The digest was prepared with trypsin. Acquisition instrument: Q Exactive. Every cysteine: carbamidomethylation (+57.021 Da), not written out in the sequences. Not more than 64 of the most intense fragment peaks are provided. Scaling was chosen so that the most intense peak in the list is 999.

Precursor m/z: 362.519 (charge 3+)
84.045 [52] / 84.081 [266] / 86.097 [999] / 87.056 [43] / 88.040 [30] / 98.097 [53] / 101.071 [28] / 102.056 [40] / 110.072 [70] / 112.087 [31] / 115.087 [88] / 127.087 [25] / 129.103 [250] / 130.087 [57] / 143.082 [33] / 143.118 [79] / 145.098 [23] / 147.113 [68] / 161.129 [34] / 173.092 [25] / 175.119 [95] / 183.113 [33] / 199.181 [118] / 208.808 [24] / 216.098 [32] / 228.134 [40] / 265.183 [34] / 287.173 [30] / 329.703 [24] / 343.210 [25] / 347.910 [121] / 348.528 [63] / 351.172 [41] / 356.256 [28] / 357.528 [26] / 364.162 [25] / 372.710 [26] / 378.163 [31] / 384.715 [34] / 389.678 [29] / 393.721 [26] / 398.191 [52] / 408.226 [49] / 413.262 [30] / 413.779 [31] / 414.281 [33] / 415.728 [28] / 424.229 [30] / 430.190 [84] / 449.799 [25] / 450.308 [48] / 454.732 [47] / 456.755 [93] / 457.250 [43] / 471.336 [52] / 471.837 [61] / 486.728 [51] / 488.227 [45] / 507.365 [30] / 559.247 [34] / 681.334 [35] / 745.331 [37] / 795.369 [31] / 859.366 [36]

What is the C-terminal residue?
Lysine, written K.

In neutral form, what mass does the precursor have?
The neutral mass is 1084.535 Da, from (m/z − 1.00728) × 3.

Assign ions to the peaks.
86.10 Imm-L/I, 84.08 Imm-K-NH3, 129.10 y1-H2O, 199.18 a2, 430.19 y7²⁺, 110.07 Imm-H, 147.11 y1, 130.09 y1-NH3, 398.19 y7-CH4SO²⁺, 84.05 Imm-E-H2O, 486.73 y8²⁺, 454.73 y8-CH4SO²⁺, 488.23 y4, 87.06 Imm-N, 351.17 y3, 102.06 Imm-E, 745.33 y6, 859.37 y7, 681.33 y6-CH4SO, 795.37 y7-CH4SO, 424.23 y4-CH4SO, 287.17 y3-CH4SO, 101.07 Imm-Q, 364.16 y6-H2O²⁺

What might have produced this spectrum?
ILNEQHGM[Oxidation]K
Confidence in the match: 99%

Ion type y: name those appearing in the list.
y1, y3, y4, y6, y7 and y8.

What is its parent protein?
GTP-binding protein (E3D37_16780, A0AAX2RQ79, Burkholderia cepacia), residues 23 to 31; number of other genes with the same peptide: 21.

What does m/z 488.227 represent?
The peak at m/z 488.227 is assigned to y4, which represents the last 4 residues (HGMK), charge 1+.